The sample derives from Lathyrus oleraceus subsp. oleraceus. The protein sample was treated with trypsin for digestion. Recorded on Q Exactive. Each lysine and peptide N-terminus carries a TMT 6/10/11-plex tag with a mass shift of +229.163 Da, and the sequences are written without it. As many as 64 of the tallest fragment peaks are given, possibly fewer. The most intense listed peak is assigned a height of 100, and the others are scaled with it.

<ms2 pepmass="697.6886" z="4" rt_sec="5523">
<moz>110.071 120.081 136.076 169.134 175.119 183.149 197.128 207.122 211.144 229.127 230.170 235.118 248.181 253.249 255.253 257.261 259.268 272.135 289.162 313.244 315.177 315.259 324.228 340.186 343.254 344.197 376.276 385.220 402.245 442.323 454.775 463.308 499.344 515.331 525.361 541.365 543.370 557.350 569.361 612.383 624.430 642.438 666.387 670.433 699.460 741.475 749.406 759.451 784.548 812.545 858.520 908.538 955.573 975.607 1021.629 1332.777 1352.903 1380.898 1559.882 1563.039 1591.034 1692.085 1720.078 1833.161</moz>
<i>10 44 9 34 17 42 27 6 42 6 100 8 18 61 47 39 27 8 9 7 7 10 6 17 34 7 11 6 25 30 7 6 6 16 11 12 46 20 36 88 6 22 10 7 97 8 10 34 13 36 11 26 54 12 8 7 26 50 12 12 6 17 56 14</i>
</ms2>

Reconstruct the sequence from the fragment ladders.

The precursor at m/z 697.6886, charge 4+, has a neutral mass of 2786.725 Da.

y ladder from the C-terminus, baseline water + proton = 19.018:
y1 175.119: +156.101 = R
y(n) 289.162: +114.043 = maybe N, or G + G
y(n) 402.245: +113.083 = L/I
y(n) 515.331: +113.086 = L/I
y(n) 612.383: +97.052 = P
y(n) 759.451: +147.068 = F
y(n) 858.520: +99.069 = V
y(n) 955.573: +97.053 = P
Last y ion to whole peptide (MH+): 1832.16 = unidentified residues

The b ions, taken from the N-terminus, build up from a proton (1.007):
b1 343.254: +342.247 = L/I with the terminal +229.16
b2 442.323: +99.069 = V
b3 543.370: +101.047 = T
b4 642.438: +99.068 = V
b5 699.460: +57.022 = G
b6 812.545: +113.085 = L/I
b(n) 1380.898: +568.353 = unidentified residues
b(n) 1591.034: +210.136 = a gap consistent with L/I + P
b(n) 1720.078: +129.044 = E
b(n) 1833.161: +113.083 = L/I

Putting the steps together: LVTVGL(568.353 Da)(210.136 Da)ELPVFPLL(114.043 Da)R. This is not a full sequence. L = Leu or Ile.

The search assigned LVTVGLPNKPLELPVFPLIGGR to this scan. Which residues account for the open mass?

568.353: PNK(tmt), 568.354 by calculation
210.136: PL, 210.137 by calculation
114.043: GG, 114.043 by calculation
Peptide mass: 2786.719 Da (calculated).

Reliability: 99%
Annotated peaks: {"120.081": "F immonium", "169.134": "int(PV-CO)", "175.119": "y1", "183.149": "int(LP-CO)", "197.128": "int(PV)", "211.144": "int(LP)", "230.170": "tag ion", "272.135": "y3-NH3", "289.162": "y3", "315.259": "a1", "324.228": "int(PLI)", "340.186": "int(PLE)", "343.254": "b1", "344.197": "int(PVF)", "385.220": "y4-NH3", "402.245": "y4", "442.323": "b2", "515.331": "y5", "525.361": "b3-H2O", "543.370": "b3", "569.361": "int(PNK)", "612.383": "y6", "624.430": "b4-H2O", "642.438": "b4", "699.460": "b5", "759.451": "y7", "784.548": "a6", "812.545": "b6", "858.520": "y8", "908.538": "int(PNKPLE)", "955.573": "y9", "1352.903": "a9", "1380.898": "b9", "1563.039": "a11", "1591.034": "b11", "1692.085": "a12", "1720.078": "b12", "1833.161": "b13"}